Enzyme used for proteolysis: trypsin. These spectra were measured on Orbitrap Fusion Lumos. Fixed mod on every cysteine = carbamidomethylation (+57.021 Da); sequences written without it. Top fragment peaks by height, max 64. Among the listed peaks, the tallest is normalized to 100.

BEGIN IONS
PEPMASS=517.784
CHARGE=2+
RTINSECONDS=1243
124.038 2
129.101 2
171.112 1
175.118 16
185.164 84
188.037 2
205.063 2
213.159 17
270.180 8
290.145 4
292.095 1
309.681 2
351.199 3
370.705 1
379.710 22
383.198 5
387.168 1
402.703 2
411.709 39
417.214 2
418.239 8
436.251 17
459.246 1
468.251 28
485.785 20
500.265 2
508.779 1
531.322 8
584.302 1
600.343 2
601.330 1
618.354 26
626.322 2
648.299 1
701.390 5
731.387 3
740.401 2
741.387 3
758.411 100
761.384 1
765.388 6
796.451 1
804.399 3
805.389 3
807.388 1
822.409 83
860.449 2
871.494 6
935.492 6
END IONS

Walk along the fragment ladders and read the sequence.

Neutral mass 1033.553 Da (precursor m/z 517.784, 2+).

Reading from the C-terminal end, the y series starts at water plus a proton (19.018):
y1 175.118: +156.100 = R
y2 290.145: +115.027 = D
y3 418.239: +128.094 = K
y4 531.322: +113.083 = L/I
y5 618.354: +87.032 = S
y6 765.388: +147.034 = M(+15.99)
y7 822.409: +57.021 = G
y8 935.492: +113.083 = L/I
From the final y ion to the whole peptide (MH+): 99.07 = V

b series, read from the N-terminus, beginning at a proton (1.007):
b2 213.159: +212.152 = possibly L/I + V (order not shown)
b3 270.180: +57.021 = G
b4 417.214: +147.034 = M(+15.99)
b ion 860.449: +443.235 = a stretch of undetermined residues
From: last b ion; to: whole peptide (MH+ - H2O); difference: 156.10 = R

This spectrum was matched to VIGM(ox)SLKDR, which has a computed mass of 1033.559 Da. Note that the steps do not separate L from I.

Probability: 0.99
Assigned peaks:
175.118 → y_1
290.145 → y_2
418.239 → y_3
531.322 → y_4
618.354 → y_5
309.681 → y_5^2+
765.388 → y_6
383.198 → y_6^2+
822.409 → y_7
411.709 → y_7^2+
935.492 → y_8
468.251 → y_8^2+
213.159 → b_2
270.180 → b_3
417.214 → b_4
860.449 → b_8
600.343 → y_5-H2O
601.330 → y_5-NH3
701.390 → y_6-CH4SO
351.199 → y_6-CH4SO^2+
758.411 → y_7-CH4SO
804.399 → y_7-H2O
805.389 → y_7-NH3
379.710 → y_7-CH4SO^2+
402.703 → y_7-H2O^2+
871.494 → y_8-CH4SO
436.251 → y_8-CH4SO^2+
459.246 → y_8-H2O^2+
796.451 → b_8-CH4SO
185.164 → a_2
485.785 → p-CH4SO^2+
508.779 → p-H2O^2+
171.112 → IG internal
205.063 → GM(ox) internal
292.095 → GM(ox)S internal